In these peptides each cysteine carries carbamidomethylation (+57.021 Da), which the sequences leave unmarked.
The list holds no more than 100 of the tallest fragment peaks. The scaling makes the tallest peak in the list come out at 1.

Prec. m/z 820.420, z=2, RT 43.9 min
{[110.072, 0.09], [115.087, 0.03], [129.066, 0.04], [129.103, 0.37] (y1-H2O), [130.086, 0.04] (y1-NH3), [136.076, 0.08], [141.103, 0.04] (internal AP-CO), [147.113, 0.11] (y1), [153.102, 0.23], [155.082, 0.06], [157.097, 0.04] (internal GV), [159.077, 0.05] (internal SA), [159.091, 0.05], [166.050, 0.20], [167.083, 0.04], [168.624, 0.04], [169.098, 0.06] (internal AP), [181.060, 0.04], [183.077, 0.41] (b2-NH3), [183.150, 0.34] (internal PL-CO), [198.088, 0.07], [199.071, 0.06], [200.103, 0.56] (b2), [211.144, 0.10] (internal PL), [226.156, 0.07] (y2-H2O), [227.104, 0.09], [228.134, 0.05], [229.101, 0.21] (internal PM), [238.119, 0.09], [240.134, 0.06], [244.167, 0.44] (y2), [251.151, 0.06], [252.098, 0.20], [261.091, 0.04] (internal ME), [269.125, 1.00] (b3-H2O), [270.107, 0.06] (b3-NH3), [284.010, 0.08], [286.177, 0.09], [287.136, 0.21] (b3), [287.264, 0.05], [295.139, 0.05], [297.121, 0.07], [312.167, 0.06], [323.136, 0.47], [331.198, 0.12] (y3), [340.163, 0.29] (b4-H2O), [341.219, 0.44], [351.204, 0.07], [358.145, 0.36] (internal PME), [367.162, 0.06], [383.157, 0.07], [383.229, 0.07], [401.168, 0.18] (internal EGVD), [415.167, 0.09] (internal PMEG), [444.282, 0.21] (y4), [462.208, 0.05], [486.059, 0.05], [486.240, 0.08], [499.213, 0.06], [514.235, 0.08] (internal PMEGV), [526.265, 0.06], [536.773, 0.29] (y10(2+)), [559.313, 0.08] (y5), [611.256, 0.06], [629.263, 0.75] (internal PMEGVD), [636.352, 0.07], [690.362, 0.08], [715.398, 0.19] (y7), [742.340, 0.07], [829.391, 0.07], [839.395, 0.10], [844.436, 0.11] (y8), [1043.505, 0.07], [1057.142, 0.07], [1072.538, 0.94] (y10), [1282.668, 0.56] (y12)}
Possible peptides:
- AQSAPLPMEGVDISPK [99%]
Modifications: none; Share of listed intensity explained: 67%; Backbone bonds with an ion: 11 of 15; Source protein: Peptidyl-prolyl cis-trans isomerase FKBP4 (FKBP4, Q02790); Position in protein: 13-28; Taxon: Homo sapiens

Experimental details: Origin (species): Homo sapiens. The technique used to fragment the peptides was HCD.